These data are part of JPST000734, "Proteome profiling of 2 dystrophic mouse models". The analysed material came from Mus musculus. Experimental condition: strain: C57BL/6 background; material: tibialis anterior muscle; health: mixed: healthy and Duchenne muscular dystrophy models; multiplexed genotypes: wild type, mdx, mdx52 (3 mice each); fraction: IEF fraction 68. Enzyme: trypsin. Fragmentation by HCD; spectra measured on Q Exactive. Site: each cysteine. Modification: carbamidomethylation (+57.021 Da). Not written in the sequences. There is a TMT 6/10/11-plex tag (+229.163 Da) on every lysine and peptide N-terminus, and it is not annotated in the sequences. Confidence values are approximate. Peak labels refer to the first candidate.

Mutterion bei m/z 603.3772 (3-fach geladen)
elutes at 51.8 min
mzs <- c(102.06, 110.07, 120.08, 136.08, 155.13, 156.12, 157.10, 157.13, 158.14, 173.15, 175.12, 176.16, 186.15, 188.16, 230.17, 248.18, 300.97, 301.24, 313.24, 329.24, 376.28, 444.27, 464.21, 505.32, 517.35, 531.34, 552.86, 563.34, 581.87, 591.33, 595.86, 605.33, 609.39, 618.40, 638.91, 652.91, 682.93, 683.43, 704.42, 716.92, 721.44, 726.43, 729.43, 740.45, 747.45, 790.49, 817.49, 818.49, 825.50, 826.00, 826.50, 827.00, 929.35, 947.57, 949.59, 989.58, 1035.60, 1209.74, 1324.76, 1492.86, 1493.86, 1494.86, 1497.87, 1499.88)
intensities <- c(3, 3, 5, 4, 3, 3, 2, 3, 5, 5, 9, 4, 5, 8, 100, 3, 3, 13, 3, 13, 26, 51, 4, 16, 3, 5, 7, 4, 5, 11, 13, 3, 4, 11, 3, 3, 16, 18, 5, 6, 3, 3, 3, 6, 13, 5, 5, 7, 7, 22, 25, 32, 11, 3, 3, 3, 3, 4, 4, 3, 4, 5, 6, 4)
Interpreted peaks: 376.28 (y1); 505.32 (y2); 618.40 (y3); 747.45 (y4); 552.86 (y5++); 609.39 (y6++); 682.93 (y7++); 740.45 (y8++); 329.24 (b1); 444.27 (b2); 591.33 (b3); 704.42 (b4); 531.34 (b5++); 595.86 (b6++); 716.92 (b8++); 729.43 (y4-H2O); 301.24 (a1); 563.34 (a3); 102.06 (imm. E); 120.08 (imm. F); 230.17 (whole tag); 683.43 (y7++ M+1)
Peptide candidates:
  VDFLKEIEK (prob. 99%)
Modifications: only the fixed ones
Chemical formula: C76[13C]12H145N14[15N]3O22
Calculated monoisotopic mass: 1807.1064 Da
Precursor mass error: +1.9 ppm
Backbone bonds with an ion: 8 of 8
Protein's organism: Mus musculus
Neutral mass: 1807.110 Da
Order not shown by the fragments: none